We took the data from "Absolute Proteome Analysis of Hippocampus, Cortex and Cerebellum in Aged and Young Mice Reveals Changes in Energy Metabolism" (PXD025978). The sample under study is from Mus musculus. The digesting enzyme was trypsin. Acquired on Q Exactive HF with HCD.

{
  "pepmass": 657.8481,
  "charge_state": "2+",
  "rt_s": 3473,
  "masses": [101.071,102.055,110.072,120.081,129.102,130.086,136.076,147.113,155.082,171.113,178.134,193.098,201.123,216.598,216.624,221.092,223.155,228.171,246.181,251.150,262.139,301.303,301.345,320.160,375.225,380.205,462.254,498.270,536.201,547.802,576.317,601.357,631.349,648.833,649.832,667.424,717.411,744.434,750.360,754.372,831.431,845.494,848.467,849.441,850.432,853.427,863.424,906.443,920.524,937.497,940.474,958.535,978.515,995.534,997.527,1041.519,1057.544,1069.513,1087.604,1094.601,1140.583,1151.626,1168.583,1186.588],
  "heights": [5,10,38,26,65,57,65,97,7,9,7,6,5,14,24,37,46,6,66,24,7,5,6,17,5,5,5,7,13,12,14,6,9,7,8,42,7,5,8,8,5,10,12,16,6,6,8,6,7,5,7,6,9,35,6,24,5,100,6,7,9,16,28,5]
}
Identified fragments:
147.11: y(1)
246.18: y(2)
375.23: y(3)
462.25: y(4)
848.47: y(7)
995.53: y(8)
498.27: y(8)^2
1094.60: y(9)
547.80: y(9)^2
1151.63: y(10)
576.32: y(10)^2
221.09: b(2)
320.16: b(3)
754.37: b(6)
940.47: b(8)
1069.51: b(9)
1168.58: b(10)
129.10: y(1)-18
130.09: y(1)-17
228.17: y(2)-18
831.43: y(7)-17
978.52: y(8)-17
193.10: a(2)
1041.52: a(9)
1140.58: a(10)
102.06: imm(E)
120.08: imm(F)
136.08: imm(Y)
Best match: YGVFMRVSEVK
Posterior probability: 0.99
Mods: none
Calculated mass: 1313.6802 Da
Share of listed intensity explained: 65%
Backbone bonds with an ion: 9 of 10
Species: Mus musculus
Order not fixed by the main ion series: M5-R6